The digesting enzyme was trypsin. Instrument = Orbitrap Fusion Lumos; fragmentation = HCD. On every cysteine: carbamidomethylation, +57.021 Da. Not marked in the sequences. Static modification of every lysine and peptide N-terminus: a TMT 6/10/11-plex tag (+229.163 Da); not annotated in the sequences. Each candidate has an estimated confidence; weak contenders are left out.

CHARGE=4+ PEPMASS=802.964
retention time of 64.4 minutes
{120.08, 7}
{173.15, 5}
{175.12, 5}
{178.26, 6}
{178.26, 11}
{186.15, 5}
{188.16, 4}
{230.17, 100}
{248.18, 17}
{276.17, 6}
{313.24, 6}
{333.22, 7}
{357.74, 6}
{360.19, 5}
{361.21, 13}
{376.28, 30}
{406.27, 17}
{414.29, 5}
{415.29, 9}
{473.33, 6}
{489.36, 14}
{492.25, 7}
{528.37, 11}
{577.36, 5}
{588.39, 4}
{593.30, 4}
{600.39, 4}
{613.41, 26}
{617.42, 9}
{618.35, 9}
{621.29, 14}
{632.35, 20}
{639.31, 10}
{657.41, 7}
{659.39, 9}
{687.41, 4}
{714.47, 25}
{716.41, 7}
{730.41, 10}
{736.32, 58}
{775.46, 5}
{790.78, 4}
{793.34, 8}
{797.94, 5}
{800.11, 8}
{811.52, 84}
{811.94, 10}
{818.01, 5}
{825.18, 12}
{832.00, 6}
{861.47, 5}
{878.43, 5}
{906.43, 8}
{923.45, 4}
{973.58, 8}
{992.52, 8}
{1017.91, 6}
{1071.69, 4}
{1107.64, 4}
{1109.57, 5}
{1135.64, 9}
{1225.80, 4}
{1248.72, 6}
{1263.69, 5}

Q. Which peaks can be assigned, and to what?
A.
- cleaved tag, 230.17
- y5, 811.52
- b4, 736.32
- y1, 376.28
- y7++, 613.41
- y4, 714.47
- b7++, 632.35
- y5++, 406.27
- y2, 489.36
- b3, 621.29
- b1, 361.21
- y16+++, 825.18
- int. GIK, 528.37
- b9++, 730.41
- b10++, 811.94
- y3, 617.42
- int. GK, 415.29
- b13++, 992.52
- b6, 906.43
- y13++, 973.58
- b5, 793.34
- b15+++, 800.11
- a1, 333.22
- Imm-F, 120.08
- b2, 492.25
- y4++, 357.74
- b11++, 861.47
- a6, 878.43
- int. PVY, 360.19
- b7, 1263.69
- a3, 593.30
- y3-NH3, 600.39
- y7, 1225.80

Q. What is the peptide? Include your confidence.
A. MMEN[+0.9840]GIKPVYVFDGKPPQLK
Reliability: 0.99

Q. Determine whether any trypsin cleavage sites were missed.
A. No missed cleavages.